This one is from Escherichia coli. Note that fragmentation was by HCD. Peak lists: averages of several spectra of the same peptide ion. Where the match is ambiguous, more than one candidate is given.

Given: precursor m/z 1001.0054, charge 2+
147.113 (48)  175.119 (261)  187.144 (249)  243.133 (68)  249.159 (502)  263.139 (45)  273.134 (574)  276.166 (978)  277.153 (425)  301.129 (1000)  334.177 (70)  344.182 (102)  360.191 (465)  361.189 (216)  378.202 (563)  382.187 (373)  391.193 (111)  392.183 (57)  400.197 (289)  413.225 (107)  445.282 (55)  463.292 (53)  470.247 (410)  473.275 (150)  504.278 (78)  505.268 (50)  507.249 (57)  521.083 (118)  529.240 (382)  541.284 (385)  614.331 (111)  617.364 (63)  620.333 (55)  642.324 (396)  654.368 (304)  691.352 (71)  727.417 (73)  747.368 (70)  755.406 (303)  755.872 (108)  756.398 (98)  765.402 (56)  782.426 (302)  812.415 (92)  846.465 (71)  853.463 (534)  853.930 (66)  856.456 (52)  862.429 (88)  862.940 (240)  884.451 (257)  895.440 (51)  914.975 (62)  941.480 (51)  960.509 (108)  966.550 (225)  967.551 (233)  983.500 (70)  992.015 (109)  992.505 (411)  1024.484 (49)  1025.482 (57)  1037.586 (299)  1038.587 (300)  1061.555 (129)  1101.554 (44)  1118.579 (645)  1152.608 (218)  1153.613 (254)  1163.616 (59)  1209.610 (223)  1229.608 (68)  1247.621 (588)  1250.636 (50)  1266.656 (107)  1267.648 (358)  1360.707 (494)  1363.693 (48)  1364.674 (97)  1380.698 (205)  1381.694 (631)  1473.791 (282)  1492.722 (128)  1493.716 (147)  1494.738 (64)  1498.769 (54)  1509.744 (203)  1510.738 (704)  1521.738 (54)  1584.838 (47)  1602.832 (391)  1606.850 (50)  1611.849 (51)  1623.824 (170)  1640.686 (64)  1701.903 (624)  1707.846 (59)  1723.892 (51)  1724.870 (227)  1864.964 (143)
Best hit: YITIENN(+0.98)DALAQLAGHTR (prob. 85%) or YITIEN(+0.98)NDALAQLAGHTR (prob. 10%)
Matched intensity: 53%
Protein: Fumarate and nitrate reduction regulatory protein (fnr, P0A9E5)
Peak identities (top candidate): y_1 175.12, internal IE 243.13, a_2 249.16, y_2 276.17, b_2 277.15, internal TIE 344.18, b_3-H2O 360.19, b_3-H2O isotope 361.19, b_3 378.20, y_3 413.23, y_4 470.25, b_4-H2O 473.28, y_5 541.28, b_5 620.33, y_6 654.37, y_13 2+ 691.35, y_14-NH3 2+ 747.37, y_14 2+ 755.87, y_7-NH3 765.40, y_7 782.43, y_15 2+ 812.42, y_8 853.46, y_16-H2O 2+ 853.93, y_16 2+ 862.94, y_9 966.55, y_9 isotope 967.55, prec-H2O 2+ 992.02, prec-NH3 2+ 992.51, y_10 1037.59, y_10 isotope 1038.59, y_11 1152.61, y_11 isotope 1153.61, y_12-NH3 1250.64, y_12 1267.65, y_13-H2O 1363.69, y_13-NH3 1364.67, y_13 1381.69, y_14-H2O 1492.72, y_14-NH3 1493.72, y_14-NH3 isotope 1494.74, y_14 1510.74, y_15 1623.82, b_16-H2O 1707.85, y_16 1724.87